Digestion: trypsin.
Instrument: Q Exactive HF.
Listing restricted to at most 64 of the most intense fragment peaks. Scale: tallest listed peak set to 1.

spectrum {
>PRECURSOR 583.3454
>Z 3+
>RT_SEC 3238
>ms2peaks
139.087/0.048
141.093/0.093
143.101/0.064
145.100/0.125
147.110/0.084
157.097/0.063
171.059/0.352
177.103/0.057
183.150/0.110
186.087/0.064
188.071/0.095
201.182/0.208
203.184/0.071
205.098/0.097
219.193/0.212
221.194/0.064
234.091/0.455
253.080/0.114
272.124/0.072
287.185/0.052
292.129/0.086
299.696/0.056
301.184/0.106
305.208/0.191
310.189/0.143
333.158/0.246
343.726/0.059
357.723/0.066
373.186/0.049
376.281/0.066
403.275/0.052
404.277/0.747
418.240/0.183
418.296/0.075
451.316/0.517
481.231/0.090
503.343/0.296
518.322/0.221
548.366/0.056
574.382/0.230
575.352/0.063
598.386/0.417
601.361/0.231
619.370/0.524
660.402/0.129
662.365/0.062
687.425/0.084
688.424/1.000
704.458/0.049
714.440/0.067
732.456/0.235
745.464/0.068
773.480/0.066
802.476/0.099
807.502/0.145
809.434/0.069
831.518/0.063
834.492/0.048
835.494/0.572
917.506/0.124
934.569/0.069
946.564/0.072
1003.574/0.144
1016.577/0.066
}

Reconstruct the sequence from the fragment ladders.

The neutral mass is 1747.014 Da for the 3+ precursor at m/z 583.3454.

y ladder, read from the C-terminal end, beginning with water plus a proton (19.018):
y1 451.316: +432.298 = K(+304.21)
y2 598.386: +147.070 = F
y3 745.464: +147.078 = F
y4 802.476: +57.012 = G
y5 917.506: +115.030 = D
y6 1016.577: +99.071 = V
Last y ion to whole peptide (MH+): 731.44 = an unread stretch

The b ladder begins at 1.007 (a proton) and is read from the N-terminus:
b1 404.277: +403.270 = V with the terminal +304.21
b2 518.322: +114.045 = N
b3 619.370: +101.048 = T
b4 732.456: +113.086 = L/I
b5 831.518: +99.062 = V
b6 946.564: +115.046 = D
b7 1003.574: +57.010 = G
Delta (MH+ - H2O - last b): 726.44 = an unread stretch

For the matched peptide, [+304.2054]-VNTIVDGFFK[+304.2054], the calculated mass is 1747.013 Da. The ladders do not distinguish L from I.

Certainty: 0.99
Explained peaks:
int(VDG)	272.124
y2++	299.696
a1	376.281
b1	404.277
y1	451.316
b2	518.322
y2	598.386
b3-H2O	601.361
b3	619.370
a4	704.458
b4-H2O	714.440
b4	732.456
y3	745.464
y4	802.476
b5	831.518
y5	917.506
b6	946.564
b7	1003.574
y6	1016.577